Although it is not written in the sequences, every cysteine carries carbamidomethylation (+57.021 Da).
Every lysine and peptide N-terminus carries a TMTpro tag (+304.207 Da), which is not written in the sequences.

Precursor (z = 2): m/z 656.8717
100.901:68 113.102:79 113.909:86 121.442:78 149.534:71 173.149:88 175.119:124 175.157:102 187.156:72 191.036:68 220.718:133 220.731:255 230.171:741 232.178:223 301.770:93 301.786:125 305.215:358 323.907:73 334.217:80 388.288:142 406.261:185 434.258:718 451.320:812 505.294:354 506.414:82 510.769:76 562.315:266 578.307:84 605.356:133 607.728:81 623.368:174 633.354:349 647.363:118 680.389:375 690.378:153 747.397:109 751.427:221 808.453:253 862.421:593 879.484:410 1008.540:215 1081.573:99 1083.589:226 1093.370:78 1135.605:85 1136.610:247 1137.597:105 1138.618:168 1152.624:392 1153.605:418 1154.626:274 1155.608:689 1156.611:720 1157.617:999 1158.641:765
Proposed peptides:
1. EAGAGGDK: firm, 99%
PTMs: only the fixed ones
Precursor mass error: +0.7 ppm
Bonds covered: 7 of 7
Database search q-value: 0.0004
Observed mass: 1311.729 Da
Explained peaks:
  451.320 y1
  623.368 y3
  680.389 y4
  751.427 y5
  808.453 y6
  879.484 y7
  434.258 b1
  505.294 b2
  562.315 b3
  633.354 b4
  690.378 b5
  747.397 b6
  862.421 b7
  605.356 y3-H2O
  406.261 a1
  305.215 intact tag

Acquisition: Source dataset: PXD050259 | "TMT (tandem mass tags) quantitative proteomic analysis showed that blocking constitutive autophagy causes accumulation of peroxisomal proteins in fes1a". Sampled organism(s): Arabidopsis thaliana. Recorded for this sample: material: seedlings; medium: MS solid medium. Cleaved with trypsin. Instrument used: Q Exactive HF. Fragmentation used: HCD.